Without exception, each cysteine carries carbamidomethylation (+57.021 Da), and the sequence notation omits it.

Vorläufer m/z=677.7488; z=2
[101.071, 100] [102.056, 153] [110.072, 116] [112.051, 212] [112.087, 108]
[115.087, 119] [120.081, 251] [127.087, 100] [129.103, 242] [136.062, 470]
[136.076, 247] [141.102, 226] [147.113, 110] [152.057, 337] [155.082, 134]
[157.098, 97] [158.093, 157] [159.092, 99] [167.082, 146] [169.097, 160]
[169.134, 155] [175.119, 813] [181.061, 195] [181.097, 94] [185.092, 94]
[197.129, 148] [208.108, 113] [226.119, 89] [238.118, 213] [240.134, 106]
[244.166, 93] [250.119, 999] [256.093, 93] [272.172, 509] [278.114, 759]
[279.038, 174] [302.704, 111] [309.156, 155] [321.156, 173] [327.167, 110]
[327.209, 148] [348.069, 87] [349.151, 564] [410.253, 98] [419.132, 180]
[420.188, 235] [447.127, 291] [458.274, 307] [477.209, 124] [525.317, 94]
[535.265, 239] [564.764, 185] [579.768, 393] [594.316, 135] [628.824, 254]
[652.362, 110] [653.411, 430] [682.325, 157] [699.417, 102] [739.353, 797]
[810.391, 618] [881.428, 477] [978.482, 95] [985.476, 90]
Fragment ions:
175.119,y1
535.265,y4
682.325,y5
739.353,y6
810.391,y7
881.428,y8
978.482,y9
158.093,y1-NH3
279.038,b2-H3PO4
447.127,b4-H3PO4
240.134,internal PAA
112.087,immonium R-NH3
120.081,immonium F
159.092,immonium W
Likeliest peptide: [Acetyl]-S[Phospho]S[Phospho]PAAGFSSWR (99%)
Theoretical neutral mass: 1353.4792 Da; Intensity explained: 29%; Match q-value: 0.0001; Observed mass: 1353.483 Da

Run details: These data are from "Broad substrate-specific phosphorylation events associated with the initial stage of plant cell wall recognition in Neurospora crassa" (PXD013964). Sample species: Neurospora crassa. Conditions of this sample: strain: FGSC 2489; genotype: wild type; medium: Vogel's salts, pre-grown on 2% sucrose; treatment: glucomannodextrins; dose: 2 mM; time: 2 minute; extract: IMAC phosphopeptide enrichment. Protein digestion was performed with trypsin. Instrument | Q Exactive.